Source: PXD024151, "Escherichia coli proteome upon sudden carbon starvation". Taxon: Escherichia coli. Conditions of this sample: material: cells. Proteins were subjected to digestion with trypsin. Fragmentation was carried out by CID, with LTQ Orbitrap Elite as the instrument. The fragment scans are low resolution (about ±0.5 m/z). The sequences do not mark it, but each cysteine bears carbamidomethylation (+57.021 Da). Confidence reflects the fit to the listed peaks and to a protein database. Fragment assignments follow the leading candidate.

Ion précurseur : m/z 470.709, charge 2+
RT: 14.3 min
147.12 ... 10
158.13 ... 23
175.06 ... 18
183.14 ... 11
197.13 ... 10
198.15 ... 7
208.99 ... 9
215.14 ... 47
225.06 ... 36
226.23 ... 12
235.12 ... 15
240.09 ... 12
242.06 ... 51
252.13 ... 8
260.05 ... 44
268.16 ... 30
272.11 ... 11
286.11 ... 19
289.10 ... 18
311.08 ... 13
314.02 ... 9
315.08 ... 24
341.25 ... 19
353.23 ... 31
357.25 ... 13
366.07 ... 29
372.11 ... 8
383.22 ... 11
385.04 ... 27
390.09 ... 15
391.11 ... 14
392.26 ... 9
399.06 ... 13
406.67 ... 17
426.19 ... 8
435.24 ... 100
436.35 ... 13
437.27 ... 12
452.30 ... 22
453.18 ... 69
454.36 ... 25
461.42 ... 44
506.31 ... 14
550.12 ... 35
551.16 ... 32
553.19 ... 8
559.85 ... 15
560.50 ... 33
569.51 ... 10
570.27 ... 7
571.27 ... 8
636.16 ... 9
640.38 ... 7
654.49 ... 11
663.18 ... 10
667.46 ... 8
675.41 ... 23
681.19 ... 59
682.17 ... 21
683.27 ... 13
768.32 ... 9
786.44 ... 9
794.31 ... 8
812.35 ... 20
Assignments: y1 = 147.12 | b3-H2O = 242.06 | b3 = 260.05 | y5^2 = 341.25 | y6^2 = 406.67 | y3 = 435.24 | y3+i = 436.35 | precursor-H2O^2 = 461.42 | b5 = 506.31 | y4 = 550.12 | y5 = 681.19 | y5+i = 682.17 | y6 = 812.35
Suggested sequence: AGMMDCKK (prob. 98%)
PTMs: only the fixed ones
Calculated monoisotopic mass: 939.3976 Da
Explained intensity: 34%
Bond coverage: 5 of 7
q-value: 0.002
Source protein: Elongation factor Ts (tsf, P0A6P3)
Protein positions: 18-25
Protein's organism: Escherichia coli
Precursor neutral mass: 939.403 Da
Termini: one end was not made by the enzyme